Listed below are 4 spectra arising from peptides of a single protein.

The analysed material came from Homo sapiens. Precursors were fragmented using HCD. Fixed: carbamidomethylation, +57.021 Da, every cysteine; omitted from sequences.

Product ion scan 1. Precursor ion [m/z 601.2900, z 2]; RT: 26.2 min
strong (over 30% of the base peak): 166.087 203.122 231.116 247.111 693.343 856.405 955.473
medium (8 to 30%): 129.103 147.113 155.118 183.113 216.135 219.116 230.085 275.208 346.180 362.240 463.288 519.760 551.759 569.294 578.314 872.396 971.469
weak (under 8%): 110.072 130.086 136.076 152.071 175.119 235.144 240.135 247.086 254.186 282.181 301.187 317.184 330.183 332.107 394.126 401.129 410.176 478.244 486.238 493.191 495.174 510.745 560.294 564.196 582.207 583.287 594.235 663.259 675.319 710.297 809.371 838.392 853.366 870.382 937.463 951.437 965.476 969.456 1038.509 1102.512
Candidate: VM(+15.99)VYDDTSKK
Reliability: 90%
Ion assignments: 129.103 -> y1-H2O, 130.086 -> y1-NH3, 136.076 -> immonium Y, 147.113 -> y1, 183.113 -> b2-CH4SO, 216.135 -> internal SK, 219.116 -> a2, 247.111 -> b2, 275.208 -> y2, 282.181 -> b3-CH4SO, 317.184 -> internal TSK, 332.107 -> internal DDT, 346.180 -> b3, 362.240 -> y3, 394.126 -> internal YDD, 410.176 -> internal M(+15.99)VY, 463.288 -> y4, 478.244 -> y8++, 493.191 -> internal VYDD, 495.174 -> internal YDDT, 519.760 -> y9-CH4SO++, 551.759 -> y9++, 569.294 -> parent-CH4SO++, 578.314 -> y5, 693.343 -> y6, 838.392 -> y7-H2O, 856.405 -> y7, 937.463 -> y8-H2O, 955.473 -> y8, 1038.509 -> y9-CH4SO, 1102.512 -> y9

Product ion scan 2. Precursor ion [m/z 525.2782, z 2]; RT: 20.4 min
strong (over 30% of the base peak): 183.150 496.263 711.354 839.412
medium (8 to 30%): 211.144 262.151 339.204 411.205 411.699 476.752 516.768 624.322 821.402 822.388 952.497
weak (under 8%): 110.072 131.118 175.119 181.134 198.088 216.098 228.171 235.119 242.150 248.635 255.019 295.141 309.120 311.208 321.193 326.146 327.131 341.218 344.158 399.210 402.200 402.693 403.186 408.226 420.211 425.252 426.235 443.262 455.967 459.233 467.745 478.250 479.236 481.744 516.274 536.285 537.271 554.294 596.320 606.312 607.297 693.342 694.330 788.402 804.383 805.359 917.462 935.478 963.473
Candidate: PLQSQPHSR
Reliability: 99%
Ion assignments: 110.072 -> immonium H, 175.119 -> y1, 183.150 -> a2, 198.088 -> internal QS-H2O, 211.144 -> b2, 216.098 -> internal QS, 235.119 -> internal PH, 242.150 -> internal LQ, 248.635 -> y4++, 262.151 -> y2, 311.208 -> a3, 321.193 -> b3-H2O, 326.146 -> internal QSQ-H2O, 339.204 -> b3, 344.158 -> internal QSQ, 399.210 -> y3, 408.226 -> b4-H2O, 411.205 -> y7-H2O++, 411.699 -> y7-NH3++, 420.211 -> y7++, 426.235 -> b4, 467.745 -> y8-H2O++, 476.752 -> y8++, 478.250 -> y4-H2O, 479.236 -> y4-NH3, 496.263 -> y4, 516.274 -> parent-H2O++, 516.768 -> parent-NH3++, 536.285 -> b5-H2O, 537.271 -> b5-NH3, 554.294 -> b5, 606.312 -> y5-H2O, 607.297 -> y5-NH3, 624.322 -> y5, 693.342 -> y6-H2O, 694.330 -> y6-NH3, 711.354 -> y6, 788.402 -> b7, 821.402 -> y7-H2O, 822.388 -> y7-NH3, 839.412 -> y7, 935.478 -> y8-NH3, 952.497 -> y8

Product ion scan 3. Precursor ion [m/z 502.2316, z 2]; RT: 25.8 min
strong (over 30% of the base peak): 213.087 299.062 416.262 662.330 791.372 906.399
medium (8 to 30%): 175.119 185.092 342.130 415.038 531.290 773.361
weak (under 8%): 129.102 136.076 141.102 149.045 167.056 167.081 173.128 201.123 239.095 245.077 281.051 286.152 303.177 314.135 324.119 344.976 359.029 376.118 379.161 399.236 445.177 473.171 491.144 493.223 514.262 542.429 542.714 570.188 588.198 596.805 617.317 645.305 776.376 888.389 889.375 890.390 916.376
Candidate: PDEMDIQR
Reliability: 99%
Ion assignments: 175.119 -> y1, 185.092 -> a2, 213.087 -> b2, 245.077 -> internal DE, 286.152 -> y2-NH3, 303.177 -> y2, 314.135 -> a3, 324.119 -> b3-H2O, 342.130 -> b3, 376.118 -> internal DEM, 399.236 -> y3-NH3, 416.262 -> y3, 445.177 -> a4, 473.171 -> b4, 491.144 -> internal DEMD, 493.223 -> parent-H2O++, 514.262 -> y4-NH3, 531.290 -> y4, 570.188 -> b5-H2O, 588.198 -> b5, 645.305 -> y5-NH3, 662.330 -> y5, 773.361 -> y6-H2O, 791.372 -> y6, 888.389 -> y7-H2O, 889.375 -> y7-NH3, 906.399 -> y7

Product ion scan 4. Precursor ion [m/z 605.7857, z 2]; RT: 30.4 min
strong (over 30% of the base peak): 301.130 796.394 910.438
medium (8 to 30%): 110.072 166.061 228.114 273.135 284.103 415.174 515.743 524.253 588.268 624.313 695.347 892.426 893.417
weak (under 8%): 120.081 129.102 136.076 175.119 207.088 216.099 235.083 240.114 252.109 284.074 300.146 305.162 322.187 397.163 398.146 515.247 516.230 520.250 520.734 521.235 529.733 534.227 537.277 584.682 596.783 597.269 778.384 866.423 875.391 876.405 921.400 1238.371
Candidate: YHNTASNTFR
Reliability: 99%
Ion assignments: 110.072 -> immonium H, 120.081 -> immonium F, 136.076 -> immonium Y, 175.119 -> y1, 216.099 -> internal NT, 252.109 -> internal HN, 273.135 -> a2, 301.130 -> b2, 305.162 -> y2-NH3, 322.187 -> y2, 397.163 -> b3-H2O, 398.146 -> b3-NH3, 415.174 -> b3, 515.247 -> y9-H2O++, 515.743 -> y9-NH3++, 520.250 -> y4-NH3, 524.253 -> y9++, 537.277 -> y4, 596.783 -> parent-H2O++, 597.269 -> parent-NH3++, 624.313 -> y5, 695.347 -> y6, 778.384 -> y7-H2O, 796.394 -> y7, 892.426 -> y8-H2O, 893.417 -> y8-NH3, 910.438 -> y8

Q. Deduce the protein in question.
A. Ena/VASP-like protein (EVL, Q9UI08).

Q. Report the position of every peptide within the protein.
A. VMVYDDTSKK (13-22), YHNTASNTFR (39-48), PDEMDIQR (131-138), PLQSQPHSR (355-363).

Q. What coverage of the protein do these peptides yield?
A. 9% of the sequence (37 out of 416 residues).